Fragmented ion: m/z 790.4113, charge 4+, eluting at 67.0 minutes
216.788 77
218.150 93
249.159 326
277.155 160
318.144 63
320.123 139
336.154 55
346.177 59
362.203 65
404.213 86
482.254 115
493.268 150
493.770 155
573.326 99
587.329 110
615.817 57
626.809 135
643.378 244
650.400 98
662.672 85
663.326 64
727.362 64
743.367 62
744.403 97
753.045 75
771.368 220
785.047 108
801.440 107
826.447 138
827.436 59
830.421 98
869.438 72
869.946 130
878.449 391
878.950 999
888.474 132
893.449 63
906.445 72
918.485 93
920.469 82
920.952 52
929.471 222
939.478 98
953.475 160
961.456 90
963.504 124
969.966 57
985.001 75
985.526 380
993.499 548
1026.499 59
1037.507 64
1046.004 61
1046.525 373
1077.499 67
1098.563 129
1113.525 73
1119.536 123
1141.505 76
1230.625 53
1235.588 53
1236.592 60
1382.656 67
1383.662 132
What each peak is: none made
Candidate: unidentified
Precursor neutral mass: 3157.616 Da

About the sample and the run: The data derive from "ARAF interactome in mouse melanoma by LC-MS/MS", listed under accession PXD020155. The sample material stems from Mus musculus. Sample details: strain: NRAS-mutated mouse melanoma cells; material: cultured melanoma cells; medium: HAM F-12 with 10% fetal bovine serum; extract: anti-ARAF immunoprecipitation, on-bead tryptic digest. Proteins were digested with trypsin. Instrument = Q Exactive HF-X; fragmentation = HCD.